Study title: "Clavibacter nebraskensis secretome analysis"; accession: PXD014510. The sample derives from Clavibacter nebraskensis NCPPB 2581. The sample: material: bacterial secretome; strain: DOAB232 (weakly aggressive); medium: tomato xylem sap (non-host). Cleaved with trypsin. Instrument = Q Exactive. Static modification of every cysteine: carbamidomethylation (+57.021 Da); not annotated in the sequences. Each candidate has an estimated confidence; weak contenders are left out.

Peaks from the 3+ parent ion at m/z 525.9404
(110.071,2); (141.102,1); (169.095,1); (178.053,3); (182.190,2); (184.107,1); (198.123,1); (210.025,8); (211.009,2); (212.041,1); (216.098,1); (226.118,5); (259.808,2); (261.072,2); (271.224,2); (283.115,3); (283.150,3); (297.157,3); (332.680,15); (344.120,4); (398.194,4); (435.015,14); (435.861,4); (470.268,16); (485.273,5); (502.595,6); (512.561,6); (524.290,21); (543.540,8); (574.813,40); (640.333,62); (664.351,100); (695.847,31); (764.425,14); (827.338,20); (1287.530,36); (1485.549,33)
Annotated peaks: {"470.268": "y4+", "664.351": "y6+ +HG", "332.680": "y6++", "524.290": "y11++", "574.813": "y12++ +T", "640.333": "y13++ +M", "169.095": "b2+ +AP", "297.157": "b3+ +Q", "695.847": "y14-NH3++", "141.102": "a2+", "198.123": "int. PQ-CO", "216.098": "int. TGG", "226.118": "int. PQ", "110.071": "Imm-H"}
Proposed sequence: APQMTGGGIVHGPTPR (fairly confident, 90%)
Modified residues: none; Mass error: +0.4 ppm; Intensity explained: 62%; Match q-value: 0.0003; Protein's organism: Clavibacter nebraskensis; Neutral mass: 1574.799 Da; Order taken from the database: A1-P2, G6-V10, H11-G12, P13-R16